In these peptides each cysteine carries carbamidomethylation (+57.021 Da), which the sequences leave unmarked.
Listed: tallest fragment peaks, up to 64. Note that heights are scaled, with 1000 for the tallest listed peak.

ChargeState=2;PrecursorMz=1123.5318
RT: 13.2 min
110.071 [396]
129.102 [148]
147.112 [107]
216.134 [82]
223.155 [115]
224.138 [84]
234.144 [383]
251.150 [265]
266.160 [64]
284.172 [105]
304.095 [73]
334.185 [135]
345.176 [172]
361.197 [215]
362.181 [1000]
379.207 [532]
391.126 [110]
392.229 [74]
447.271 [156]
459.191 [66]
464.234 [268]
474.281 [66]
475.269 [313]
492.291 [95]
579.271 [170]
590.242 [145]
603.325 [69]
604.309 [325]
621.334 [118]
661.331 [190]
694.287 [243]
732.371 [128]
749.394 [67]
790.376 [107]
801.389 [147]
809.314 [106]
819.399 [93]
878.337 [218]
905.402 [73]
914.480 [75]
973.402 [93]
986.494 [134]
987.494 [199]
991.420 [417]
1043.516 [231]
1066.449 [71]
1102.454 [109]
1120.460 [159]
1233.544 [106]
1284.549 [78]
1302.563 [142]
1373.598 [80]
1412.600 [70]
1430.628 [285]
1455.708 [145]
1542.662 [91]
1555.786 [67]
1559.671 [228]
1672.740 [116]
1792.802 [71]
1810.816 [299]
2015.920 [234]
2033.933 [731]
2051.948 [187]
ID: SGMDMGIVNAGNLPVYDDIHK 0.90
Error: -0.8 ppm
Explained intensity: 12%
Cleavages seen: 7 of 20
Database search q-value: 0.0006
Measured neutral mass: 2245.049 Da
Order not shown by the fragments: S1-D4, M5-V8, A10-L13, P14-V15, Y16-I19
What each peak is: imm. H 110.071 | y1-H2O 129.102 | y1 147.112 | y2-H2O 266.160 | y2 284.172 | b4 391.126 | y6 790.376 | b9 905.402 | y8 986.494 | y13 1455.708

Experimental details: For digestion, trypsin was used. Mass spectrometer used: Orbitrap Fusion Lumos.